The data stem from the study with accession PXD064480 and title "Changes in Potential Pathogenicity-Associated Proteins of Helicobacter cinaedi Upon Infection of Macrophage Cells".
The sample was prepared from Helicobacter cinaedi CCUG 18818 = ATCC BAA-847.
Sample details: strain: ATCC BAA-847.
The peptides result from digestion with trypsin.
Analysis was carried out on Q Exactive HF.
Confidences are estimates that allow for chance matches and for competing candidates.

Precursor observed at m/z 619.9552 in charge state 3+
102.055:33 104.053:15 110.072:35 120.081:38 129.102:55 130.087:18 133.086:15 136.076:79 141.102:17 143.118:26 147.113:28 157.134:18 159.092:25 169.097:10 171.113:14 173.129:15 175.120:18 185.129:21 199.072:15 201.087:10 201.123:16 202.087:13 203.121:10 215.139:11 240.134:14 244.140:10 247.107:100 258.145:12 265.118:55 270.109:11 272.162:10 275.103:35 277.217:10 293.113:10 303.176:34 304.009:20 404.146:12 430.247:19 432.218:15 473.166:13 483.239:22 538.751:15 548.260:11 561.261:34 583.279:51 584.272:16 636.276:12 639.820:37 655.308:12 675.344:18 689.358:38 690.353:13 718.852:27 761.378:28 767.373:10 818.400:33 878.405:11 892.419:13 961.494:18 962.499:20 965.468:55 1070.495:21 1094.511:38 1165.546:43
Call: EYESALAEFEKEEQR
Probability: 99%
PTMs: none
Elemental formula: C80H120N20O31
Calculated mass: 1856.8428 Da
Intensity explained: 54%
Backbone bonds with an ion: 13 of 14
Protein: Ribonuclease Y (rny, A0AAI8ML21)
Taxon: Helicobacter cinaedi
Order not shown by the fragments: E1-Y2
Fragment matches: {"a1": 102.06, "immonium F": 120.08, "immonium Y": 136.08, "internal AL-CO": 157.13, "y1": 175.12, "internal AL": 185.13, "internal AE": 201.09, "internal EK-H2O": 240.13, "internal EK": 258.15, "a2": 265.12, "internal SAL": 272.16, "b2-H2O": 275.10, "b2": 293.11, "y2": 303.18, "b3-H2O": 404.15, "y3": 432.22, "y7(2+)": 483.24, "y8-H2O(2+)": 538.75, "y4": 561.26, "y9(2+)": 583.28, "y10(2+)": 639.82, "y11(2+)": 675.34, "y5": 689.36, "y12(2+)": 718.85, "y6": 818.40, "y7": 965.47, "y8": 1094.51, "y9": 1165.55}